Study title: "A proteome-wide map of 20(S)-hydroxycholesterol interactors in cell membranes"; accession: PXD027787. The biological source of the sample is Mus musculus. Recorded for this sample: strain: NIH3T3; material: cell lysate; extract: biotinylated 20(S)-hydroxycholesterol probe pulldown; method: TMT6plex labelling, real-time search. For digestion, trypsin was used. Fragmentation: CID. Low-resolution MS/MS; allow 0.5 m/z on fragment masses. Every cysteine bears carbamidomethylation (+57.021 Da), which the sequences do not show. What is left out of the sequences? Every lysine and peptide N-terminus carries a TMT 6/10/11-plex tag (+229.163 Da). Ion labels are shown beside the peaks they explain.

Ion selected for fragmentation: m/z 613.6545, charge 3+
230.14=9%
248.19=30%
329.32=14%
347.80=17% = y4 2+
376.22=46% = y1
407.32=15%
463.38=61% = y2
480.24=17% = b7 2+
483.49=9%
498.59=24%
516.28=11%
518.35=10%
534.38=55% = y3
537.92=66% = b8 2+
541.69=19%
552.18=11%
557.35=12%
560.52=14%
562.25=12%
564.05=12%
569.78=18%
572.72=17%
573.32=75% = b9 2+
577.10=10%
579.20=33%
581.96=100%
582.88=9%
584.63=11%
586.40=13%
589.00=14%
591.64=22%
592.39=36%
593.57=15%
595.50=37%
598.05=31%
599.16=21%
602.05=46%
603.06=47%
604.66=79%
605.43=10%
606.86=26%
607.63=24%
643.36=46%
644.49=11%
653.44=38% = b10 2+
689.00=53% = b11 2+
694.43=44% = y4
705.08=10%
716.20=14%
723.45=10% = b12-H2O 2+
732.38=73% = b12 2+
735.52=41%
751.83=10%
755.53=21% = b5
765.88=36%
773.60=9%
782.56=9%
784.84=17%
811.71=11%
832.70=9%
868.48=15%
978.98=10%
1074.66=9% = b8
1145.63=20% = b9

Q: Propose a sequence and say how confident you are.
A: LQGNIGM(ox)DACASK
Probability: 99%
Could also be: none

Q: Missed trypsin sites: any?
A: No site was missed.

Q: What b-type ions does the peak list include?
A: b5, b7, b8, b9, b10, b11 and b12.